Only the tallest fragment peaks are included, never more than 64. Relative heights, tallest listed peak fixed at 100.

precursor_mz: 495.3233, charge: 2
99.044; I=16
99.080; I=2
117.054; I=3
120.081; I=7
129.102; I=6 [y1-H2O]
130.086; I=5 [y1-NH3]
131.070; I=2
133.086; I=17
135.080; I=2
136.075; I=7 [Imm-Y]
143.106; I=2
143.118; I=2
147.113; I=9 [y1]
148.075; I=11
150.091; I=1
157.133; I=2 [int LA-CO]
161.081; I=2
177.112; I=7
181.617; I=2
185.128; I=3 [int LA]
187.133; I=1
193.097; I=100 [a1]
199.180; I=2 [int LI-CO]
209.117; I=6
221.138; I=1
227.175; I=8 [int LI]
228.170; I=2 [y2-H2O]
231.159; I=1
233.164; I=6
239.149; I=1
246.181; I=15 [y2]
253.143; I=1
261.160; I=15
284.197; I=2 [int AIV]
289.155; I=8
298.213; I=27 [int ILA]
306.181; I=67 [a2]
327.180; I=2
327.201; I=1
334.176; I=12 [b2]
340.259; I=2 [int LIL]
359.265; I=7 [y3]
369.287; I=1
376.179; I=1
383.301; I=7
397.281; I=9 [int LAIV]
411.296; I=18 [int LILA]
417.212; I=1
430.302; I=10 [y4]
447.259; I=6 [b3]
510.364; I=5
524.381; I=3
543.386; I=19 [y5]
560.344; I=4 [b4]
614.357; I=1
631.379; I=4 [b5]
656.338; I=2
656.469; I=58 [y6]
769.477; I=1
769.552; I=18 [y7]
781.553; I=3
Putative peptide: (cam)-YLILAIVK (confidence 85%)
PTMs: carbamidomethylation on the N-terminus
Formula: C49H84N10O11
Precursor error: -0.1 ppm
Matched intensity: 74%
Observed mass: 988.632 Da

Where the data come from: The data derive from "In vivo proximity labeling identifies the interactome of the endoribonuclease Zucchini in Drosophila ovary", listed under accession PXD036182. Sample: Drosophila melanogaster. The sample: material: ovary; extract: streptavidin-enriched biotinylated peptides. Proteins were cut into peptides with trypsin. Run on Orbitrap Eclipse, fragmented with HCD.